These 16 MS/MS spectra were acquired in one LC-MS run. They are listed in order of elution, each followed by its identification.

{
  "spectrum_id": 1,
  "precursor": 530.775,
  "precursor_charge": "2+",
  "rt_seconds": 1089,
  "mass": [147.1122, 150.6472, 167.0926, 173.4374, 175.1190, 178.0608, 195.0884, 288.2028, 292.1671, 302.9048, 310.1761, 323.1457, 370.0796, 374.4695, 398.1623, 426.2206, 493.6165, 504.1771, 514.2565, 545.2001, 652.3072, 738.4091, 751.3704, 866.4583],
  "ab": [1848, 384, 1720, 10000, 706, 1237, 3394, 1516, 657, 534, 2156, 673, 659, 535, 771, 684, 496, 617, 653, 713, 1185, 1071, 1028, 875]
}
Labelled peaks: 147.1122: y1+, 310.1761: y2+, 738.4091: y6+, 866.4583: y7+, 195.0884: b2+, 323.1457: b3+, 652.3072: b6+, 751.3704: b7+, 292.1671: y2-H2O+, 167.0926: a2+
Plausible peptides: {"GHQSEIVYK": 0.99}
Bonds covered: 5 of 8; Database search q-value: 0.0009; From protein: Radical SAM-superfamily protein (CD630_12490, Q18BB3); Protein positions: 135-143

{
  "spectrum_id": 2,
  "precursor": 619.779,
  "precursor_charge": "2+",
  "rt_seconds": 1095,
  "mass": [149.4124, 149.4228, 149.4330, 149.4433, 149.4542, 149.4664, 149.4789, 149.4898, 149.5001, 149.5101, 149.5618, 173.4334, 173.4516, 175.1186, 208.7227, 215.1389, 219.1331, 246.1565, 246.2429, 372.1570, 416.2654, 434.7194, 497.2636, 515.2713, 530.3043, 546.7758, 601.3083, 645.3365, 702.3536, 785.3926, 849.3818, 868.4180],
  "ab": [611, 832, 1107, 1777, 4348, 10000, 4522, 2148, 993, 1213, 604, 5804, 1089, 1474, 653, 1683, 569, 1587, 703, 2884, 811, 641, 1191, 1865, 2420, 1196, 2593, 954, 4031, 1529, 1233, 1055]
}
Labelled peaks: 175.1186: y1+, 246.1565: y2+, 416.2654: y4+, 530.3043: y5+, 645.3365: y6+, 702.3536: y7+, 849.3818: y8+, 785.3926: y8-CH4SO+, 372.1570: b3-H2O+, 215.1389: a2+
Plausible peptides: {"EIM(+15.99)M(+15.99)GDNAVAR": 0.99}
Bonds covered: 7 of 10; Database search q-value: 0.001; From protein: Phosphopentomutase (deoB, Q18B86); Protein positions: 180-190

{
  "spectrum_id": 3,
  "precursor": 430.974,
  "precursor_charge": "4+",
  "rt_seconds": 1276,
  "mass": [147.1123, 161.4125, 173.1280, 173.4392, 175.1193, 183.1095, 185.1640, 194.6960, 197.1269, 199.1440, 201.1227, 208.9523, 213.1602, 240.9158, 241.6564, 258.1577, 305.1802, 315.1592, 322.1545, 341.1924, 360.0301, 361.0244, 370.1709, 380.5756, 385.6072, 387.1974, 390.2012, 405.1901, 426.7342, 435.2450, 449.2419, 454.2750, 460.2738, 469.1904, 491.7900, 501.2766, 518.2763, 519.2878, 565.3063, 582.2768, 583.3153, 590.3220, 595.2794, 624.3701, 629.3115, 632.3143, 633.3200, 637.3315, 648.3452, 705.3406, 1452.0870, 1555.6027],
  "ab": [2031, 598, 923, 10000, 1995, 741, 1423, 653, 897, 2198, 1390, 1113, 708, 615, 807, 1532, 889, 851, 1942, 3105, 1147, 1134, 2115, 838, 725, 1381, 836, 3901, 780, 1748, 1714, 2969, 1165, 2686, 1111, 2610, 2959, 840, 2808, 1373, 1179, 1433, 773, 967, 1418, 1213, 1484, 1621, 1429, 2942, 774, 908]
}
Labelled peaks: 175.1193: y1+, 322.1545: y2+, 469.1904: y3+, 582.2768: y4+, 387.1974: b4+, 449.2419: b9++, 258.1577: y2-CH4SO+, 405.1901: y3-CH4SO+, 518.2763: y4-CH4SO+, 370.1709: b4-NH3+
Plausible peptides: {"KGSNPKEVGIELM(+15.99)M(+15.99)R": 0.90}
Bonds covered: 6 of 14; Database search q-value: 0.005; From protein: Glycerol-3-phosphate dehydrogenase [NAD(P)+] (gpsA, Q182W5); Protein positions: 314-328

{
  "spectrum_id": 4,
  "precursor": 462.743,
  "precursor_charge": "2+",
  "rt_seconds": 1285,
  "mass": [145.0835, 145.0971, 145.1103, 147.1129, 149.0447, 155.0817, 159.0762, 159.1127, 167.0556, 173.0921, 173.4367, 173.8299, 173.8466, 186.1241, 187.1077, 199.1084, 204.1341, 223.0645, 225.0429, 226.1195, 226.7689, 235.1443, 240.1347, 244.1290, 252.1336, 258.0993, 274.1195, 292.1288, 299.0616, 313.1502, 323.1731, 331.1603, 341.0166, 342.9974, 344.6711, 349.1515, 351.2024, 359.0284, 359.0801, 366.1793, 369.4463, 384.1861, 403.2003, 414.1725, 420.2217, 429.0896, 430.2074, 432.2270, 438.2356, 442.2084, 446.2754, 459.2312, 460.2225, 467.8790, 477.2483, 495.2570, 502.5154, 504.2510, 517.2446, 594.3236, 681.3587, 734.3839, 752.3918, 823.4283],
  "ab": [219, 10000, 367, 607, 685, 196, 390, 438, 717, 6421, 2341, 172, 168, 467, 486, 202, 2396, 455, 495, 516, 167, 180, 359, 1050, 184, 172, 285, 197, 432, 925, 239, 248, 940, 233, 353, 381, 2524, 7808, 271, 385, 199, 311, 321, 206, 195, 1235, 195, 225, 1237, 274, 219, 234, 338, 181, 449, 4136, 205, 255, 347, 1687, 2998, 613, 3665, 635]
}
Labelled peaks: 147.1129: y1+, 204.1341: y2+, 351.2024: y3+, 438.2356: y4+, 495.2570: y5+, 594.3236: y6+, 681.3587: y7+, 752.3918: y8+, 823.4283: y9+, 173.0921: b2+, 244.1290: b3+, 331.1603: b4+, 186.1241: y2-H2O+, 187.1077: y2-NH3+, 420.2217: y4-H2O+, 477.2483: y5-H2O+, 734.3839: y8-H2O+, 155.0817: b2-H2O+, 226.1195: b3-H2O+, 313.1502: b4-H2O+, 145.0971: a2+, 159.0762: internal-AS, 274.1195: internal-GSF-H2O, 292.1288: internal-GSF, 349.1515: internal-GSFG
Plausible peptides: {"TAASVGSFGK": 0.99}
Bonds covered: 9 of 9; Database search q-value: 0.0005; From protein: Bifunctional carbon monoxide dehydrogenase/acetyl-CoA synthase, accessory protein (CD630_07170, Q189R3); Protein positions: 70-79

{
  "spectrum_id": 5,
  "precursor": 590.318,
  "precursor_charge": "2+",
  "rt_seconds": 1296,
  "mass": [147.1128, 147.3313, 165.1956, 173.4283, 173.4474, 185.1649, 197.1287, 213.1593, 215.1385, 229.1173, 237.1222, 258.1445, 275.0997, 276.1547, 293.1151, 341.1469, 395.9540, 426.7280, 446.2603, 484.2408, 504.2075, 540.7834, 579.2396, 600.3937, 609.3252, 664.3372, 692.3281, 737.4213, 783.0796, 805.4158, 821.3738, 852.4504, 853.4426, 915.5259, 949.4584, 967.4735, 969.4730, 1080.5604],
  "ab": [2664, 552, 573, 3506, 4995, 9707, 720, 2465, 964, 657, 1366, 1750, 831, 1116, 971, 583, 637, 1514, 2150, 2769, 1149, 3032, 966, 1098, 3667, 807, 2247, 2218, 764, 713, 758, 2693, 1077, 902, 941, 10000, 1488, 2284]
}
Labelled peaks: 147.1128: y1+, 737.4213: y6+, 852.4504: y7+, 426.7280: y7++, 967.4735: y8+, 484.2408: y8++, 1080.5604: y9+, 540.7834: y9++, 213.1593: b2+, 949.4584: y8-H2O+, 185.1649: a2+, 229.1173: internal-ID, 258.1445: internal-EK
Plausible peptides: {"VIDDVEKYAK": 0.98}
Bonds covered: 5 of 9; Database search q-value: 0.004; From protein: Glycoside hydrolase, family 4 (CD630_25090, Q182J3); Protein positions: 127-136

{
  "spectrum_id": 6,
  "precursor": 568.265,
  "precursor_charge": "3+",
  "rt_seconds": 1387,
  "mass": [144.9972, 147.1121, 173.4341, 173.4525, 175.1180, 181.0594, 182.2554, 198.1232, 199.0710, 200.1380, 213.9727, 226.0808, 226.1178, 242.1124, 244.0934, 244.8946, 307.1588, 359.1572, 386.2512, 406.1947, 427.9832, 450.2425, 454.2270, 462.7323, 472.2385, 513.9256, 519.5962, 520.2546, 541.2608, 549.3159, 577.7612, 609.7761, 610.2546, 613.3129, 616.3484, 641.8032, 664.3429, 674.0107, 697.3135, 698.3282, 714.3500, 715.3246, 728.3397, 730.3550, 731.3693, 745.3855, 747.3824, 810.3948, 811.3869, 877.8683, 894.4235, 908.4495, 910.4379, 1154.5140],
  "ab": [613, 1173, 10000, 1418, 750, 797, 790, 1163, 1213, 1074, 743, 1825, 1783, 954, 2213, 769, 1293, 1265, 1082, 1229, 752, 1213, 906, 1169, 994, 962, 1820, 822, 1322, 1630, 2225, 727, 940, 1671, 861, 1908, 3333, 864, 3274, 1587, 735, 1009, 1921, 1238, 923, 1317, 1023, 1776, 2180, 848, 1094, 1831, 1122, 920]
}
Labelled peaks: 147.1121: y1+, 450.2425: y3+, 613.3129: y4+, 307.1588: y4++, 728.3397: y5+, 730.3550: y11++, 244.0934: b2+, 715.3246: b6+, 386.2512: y3-CH4SO+, 549.3159: y4-CH4SO+, 664.3429: y5-CH4SO+, 1154.5140: y9-CH4SO+, 226.0808: b2-H2O+, 697.3135: b6-H2O+, 810.3948: b7-H2O+, 811.3869: b7-NH3+, 406.1947: b7-NH3++, 359.1572: internal-KDD, 472.2385: internal-LKDD
Plausible peptides: {"ENLKDDLM(+15.99)DYM(+15.99)RK": 0.99}
Bonds covered: 6 of 12; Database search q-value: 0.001; From protein: UTP--glucose-1-phosphate uridylyltransferase (gtaB, Q183E9); Protein positions: 274-286

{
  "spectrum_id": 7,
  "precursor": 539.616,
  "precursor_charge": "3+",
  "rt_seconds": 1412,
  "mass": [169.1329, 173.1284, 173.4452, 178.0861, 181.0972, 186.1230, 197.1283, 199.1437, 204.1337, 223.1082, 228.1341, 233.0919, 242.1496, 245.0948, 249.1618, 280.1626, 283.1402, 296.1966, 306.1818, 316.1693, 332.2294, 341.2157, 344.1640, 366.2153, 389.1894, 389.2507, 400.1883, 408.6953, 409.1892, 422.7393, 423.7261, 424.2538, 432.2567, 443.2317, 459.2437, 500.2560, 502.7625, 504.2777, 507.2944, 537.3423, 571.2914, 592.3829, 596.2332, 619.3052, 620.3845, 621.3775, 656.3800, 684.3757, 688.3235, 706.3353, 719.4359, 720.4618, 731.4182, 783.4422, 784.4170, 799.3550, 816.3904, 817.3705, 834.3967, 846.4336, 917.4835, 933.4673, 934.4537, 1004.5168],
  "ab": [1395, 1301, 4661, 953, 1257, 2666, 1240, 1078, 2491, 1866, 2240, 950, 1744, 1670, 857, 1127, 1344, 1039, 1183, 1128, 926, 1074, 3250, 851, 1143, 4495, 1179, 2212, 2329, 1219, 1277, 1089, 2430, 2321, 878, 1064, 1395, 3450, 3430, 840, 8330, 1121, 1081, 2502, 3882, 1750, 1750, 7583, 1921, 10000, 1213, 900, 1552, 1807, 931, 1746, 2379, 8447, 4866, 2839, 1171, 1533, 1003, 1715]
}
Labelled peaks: 204.1337: y2+, 332.2294: y3+, 389.2507: y4+, 504.2777: y5+, 619.3052: y6+, 706.3353: y7+, 834.3967: y8+, 933.4673: y9+, 245.0948: b2+, 344.1640: b3+, 443.2317: b4+, 500.2560: b5+, 571.2914: b6+, 684.3757: b7+, 783.4422: b8+, 186.1230: y2-H2O+, 688.3235: y7-H2O+, 816.3904: y8-H2O+, 817.3705: y8-NH3+, 408.6953: y8-H2O++, 409.1892: y8-NH3++, 181.0972: b2-CH4SO+, 507.2944: b6-CH4SO+, 316.1693: a3+, 656.3800: a7+, 169.1329: internal-PV-CO, 197.1283: internal-PV, 199.1437: internal-VV, 228.1341: internal-VQ, 242.1496: internal-GAL, 296.1966: internal-PVV, 341.2157: internal-LVQ, 424.2538: internal-PVVGA, 537.3423: internal-PVVGAL
Plausible peptides: {"M(+15.99)PVVGALVQSDDGKGK": 0.98}
Bonds covered: 13 of 15; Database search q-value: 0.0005; From protein: YaaT-like protein involved in sporulation or related to DNA replication (CD630_35480, Q181E9); Protein positions: 219-234

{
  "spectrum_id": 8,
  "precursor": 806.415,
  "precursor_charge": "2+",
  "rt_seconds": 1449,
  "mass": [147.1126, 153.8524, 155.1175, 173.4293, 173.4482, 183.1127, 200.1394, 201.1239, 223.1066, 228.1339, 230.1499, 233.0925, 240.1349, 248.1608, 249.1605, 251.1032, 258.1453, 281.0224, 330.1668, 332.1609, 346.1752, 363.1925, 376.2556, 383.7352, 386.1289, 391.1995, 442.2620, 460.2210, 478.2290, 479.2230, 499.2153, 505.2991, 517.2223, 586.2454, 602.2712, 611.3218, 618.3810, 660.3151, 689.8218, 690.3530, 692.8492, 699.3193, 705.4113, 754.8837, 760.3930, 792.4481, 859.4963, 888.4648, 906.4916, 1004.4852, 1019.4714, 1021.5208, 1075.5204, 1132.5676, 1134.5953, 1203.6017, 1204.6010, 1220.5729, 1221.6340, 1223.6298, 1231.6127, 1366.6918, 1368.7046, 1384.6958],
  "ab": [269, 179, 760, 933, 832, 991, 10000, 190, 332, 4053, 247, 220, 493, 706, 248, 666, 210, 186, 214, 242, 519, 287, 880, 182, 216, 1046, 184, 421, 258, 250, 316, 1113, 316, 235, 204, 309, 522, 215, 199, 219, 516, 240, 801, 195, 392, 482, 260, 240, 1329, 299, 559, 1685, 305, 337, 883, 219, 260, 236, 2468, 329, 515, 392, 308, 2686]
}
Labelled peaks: 147.1126: y1+, 248.1608: y2+, 376.2556: y3+, 505.2991: y4+, 618.3810: y5+, 705.4113: y6+, 792.4481: y7+, 906.4916: y8+, 1021.5208: y9+, 1134.5953: y10+, 1221.6340: y11+, 611.3218: y11++, 1384.6958: y12+, 692.8492: y12++, 228.1339: b2+, 391.1995: b3+, 478.2290: b4+, 230.1499: y2-H2O+, 1004.4852: y9-NH3+, 1204.6010: y11-NH3+, 1366.6918: y12-H2O+, 460.2210: b4-H2O+, 200.1394: a2+, 183.1127: internal-SL-H2O, 201.1239: internal-SL, 223.1066: internal-YS-CO, 233.0925: internal-YS-H2O, 240.1349: internal-EK-H2O, 251.1032: internal-YS, 258.1453: internal-EK, 330.1668: internal-SIE
Plausible peptides: {"NIYSLDNSSIEKTK": 0.99}
Bonds covered: 12 of 13; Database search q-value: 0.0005; From protein: Nicotinate-nucleotide--dimethylbenzimidazole phosphoribosyltransferase (cobT, Q180T6); Protein positions: 10-23

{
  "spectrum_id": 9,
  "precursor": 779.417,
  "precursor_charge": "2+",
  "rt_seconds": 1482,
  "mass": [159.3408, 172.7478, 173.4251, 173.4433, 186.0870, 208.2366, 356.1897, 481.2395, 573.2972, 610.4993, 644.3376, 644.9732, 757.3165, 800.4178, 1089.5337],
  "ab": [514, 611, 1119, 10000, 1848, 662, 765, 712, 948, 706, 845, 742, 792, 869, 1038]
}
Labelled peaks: 573.2972: y7+, 644.3376: y8+, 800.4178: y10+, 1089.5337: y13+, 186.0870: b2+, 356.1897: b4+
Plausible peptides: {"ANIGISTTGVAGPGGGTK": 0.90}
Bonds covered: 6 of 17; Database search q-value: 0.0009; From protein: Putative competence-damage inducible protein (cinA, Q18BS8); Protein positions: 351-368

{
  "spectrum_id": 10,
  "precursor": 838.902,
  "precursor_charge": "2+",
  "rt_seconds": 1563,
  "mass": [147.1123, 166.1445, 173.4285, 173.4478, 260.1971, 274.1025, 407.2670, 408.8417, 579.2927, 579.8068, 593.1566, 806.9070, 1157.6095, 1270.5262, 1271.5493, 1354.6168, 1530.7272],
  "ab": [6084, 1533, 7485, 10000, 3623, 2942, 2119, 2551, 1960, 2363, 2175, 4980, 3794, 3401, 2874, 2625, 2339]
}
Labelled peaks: 147.1123: y1+, 260.1971: y2+, 407.2670: y3+, 1157.6095: y10+, 579.2927: y10++, 274.1025: b3+, 1270.5262: b12+
Plausible peptides: {"SEGM(+15.99)VHENEGALFLK": 0.90}
Bonds covered: 5 of 14; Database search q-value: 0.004; From protein: Molybdopterin molybdenumtransferase (CD630_20690, Q188D6); Protein positions: 59-73

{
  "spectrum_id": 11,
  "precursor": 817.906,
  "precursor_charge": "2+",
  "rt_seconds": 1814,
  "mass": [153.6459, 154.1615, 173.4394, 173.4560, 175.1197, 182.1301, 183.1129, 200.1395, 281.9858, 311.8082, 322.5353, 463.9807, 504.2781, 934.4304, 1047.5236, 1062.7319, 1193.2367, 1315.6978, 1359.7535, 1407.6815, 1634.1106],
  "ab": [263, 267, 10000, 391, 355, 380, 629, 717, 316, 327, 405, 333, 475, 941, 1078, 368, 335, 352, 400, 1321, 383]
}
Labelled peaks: 175.1197: y1+, 504.2781: y4+, 934.4304: y7+, 1047.5236: y8+, 1407.6815: y12+, 200.1395: a2+
Plausible peptides: {"QVSSSVLWEDSIER": 0.90}
Bonds covered: 5 of 13; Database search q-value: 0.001; From protein: Malonyl CoA-acyl carrier protein transacylase (fabD, Q18B46); Protein positions: 247-260

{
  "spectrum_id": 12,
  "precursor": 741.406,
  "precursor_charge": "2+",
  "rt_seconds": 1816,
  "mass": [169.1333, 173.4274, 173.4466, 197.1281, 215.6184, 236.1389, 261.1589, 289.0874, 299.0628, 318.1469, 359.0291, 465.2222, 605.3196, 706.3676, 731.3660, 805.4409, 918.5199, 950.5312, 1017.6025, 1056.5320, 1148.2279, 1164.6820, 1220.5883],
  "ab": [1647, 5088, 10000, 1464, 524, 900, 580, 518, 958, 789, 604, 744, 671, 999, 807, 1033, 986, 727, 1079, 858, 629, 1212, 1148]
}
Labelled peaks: 605.3196: y7+, 706.3676: y8+, 805.4409: y9+, 918.5199: y10+, 1017.6025: y11+, 1164.6820: y12+, 318.1469: b2+, 465.2222: b3+
Plausible peptides: {"(+42.01)-M(+15.99)KFVIVTGLSGSGK": 0.90}
Bonds covered: 6 of 13; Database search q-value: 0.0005; From protein: Nucleotide-binding protein CD630_34000 (CD630_34000, Q180P8); Protein positions: 1-14

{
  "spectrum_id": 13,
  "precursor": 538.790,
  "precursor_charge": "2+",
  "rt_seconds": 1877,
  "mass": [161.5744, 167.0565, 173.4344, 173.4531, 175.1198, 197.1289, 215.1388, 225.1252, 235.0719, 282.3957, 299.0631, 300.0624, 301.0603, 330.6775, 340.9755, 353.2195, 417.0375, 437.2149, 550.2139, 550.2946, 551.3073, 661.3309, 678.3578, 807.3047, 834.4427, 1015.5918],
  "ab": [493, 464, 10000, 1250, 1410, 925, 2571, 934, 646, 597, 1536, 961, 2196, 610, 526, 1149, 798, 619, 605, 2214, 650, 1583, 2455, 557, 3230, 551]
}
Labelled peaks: 175.1198: y1+, 437.2149: y3+, 550.2946: y4+, 678.3578: y5+, 834.4427: y7+, 661.3309: y5-NH3+, 330.6775: y5-H2O++, 225.1252: b2-H2O+, 215.1388: a2+
Plausible peptides: {"ELGVQLFDR": 0.99}
Bonds covered: 5 of 8; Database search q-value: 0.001; From protein: Transcriptional regulator, LysR family (CD630_27360, Q183H1); Protein positions: 42-50

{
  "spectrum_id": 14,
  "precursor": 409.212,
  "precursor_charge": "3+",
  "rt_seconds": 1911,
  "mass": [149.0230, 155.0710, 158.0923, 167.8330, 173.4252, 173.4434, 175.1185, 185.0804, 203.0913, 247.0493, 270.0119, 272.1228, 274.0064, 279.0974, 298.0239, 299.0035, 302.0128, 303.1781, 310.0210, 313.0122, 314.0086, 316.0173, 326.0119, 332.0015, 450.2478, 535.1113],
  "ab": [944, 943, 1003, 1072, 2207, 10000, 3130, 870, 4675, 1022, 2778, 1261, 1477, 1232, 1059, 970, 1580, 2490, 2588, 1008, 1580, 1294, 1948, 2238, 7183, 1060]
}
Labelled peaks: 175.1185: y1+, 303.1781: y3+, 450.2478: y4+, 272.1228: b3+, 158.0923: y1-NH3+
Plausible peptides: {"VGDYDIIFAGR": 0.90}
Bonds covered: 4 of 10; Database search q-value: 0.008; From protein: Electron transfer flavoprotein small subunit (etfB1, Q188I4); Protein positions: 109-119

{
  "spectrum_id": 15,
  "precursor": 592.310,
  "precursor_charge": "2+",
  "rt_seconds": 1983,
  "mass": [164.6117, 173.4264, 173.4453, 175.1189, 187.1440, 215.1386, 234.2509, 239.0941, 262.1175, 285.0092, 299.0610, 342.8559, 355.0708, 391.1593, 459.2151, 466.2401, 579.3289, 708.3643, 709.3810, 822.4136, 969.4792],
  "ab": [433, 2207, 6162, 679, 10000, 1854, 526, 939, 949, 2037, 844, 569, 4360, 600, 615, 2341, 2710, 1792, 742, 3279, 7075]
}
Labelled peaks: 175.1189: y1+, 466.2401: y4+, 579.3289: y5+, 708.3643: y6+, 822.4136: y7+, 969.4792: y8+, 215.1386: b2+, 187.1440: a2+, 262.1175: internal-FN, 391.1593: internal-FNE
Plausible peptides: {"TIFNELGFSR": 0.99}
Bonds covered: 6 of 9; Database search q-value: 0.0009; From protein: DNA replication protein DnaD/DnaB (dnaD, Q181Q4); Protein positions: 223-232

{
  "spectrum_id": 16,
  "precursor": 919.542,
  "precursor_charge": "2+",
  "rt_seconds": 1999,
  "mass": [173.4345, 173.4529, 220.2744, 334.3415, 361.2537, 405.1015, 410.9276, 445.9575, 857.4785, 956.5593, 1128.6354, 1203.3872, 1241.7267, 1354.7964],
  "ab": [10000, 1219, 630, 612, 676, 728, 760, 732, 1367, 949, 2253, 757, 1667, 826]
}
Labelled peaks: 857.4785: y7+, 956.5593: y8+, 1128.6354: y10+, 1241.7267: y11+, 1354.7964: y12+
Plausible peptides: {"VSTPVLLTAVKELNTPR": 0.90}
Bonds covered: 5 of 16; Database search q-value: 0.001; From protein: Electron transfer flavoprotein small subunit (etfB1, Q188I4); Protein positions: 170-186

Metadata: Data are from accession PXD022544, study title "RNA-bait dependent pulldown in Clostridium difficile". Taxon: Clostridioides difficile 630. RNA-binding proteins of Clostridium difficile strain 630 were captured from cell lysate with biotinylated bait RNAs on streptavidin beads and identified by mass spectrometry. Sample conditions: strain: 630; material: cell lysate; extract: RNA-bait pull-down eluate (streptavidin beads). Digestion enzyme: trypsin. MS instrument: Orbitrap Fusion | fragmentation: HCD.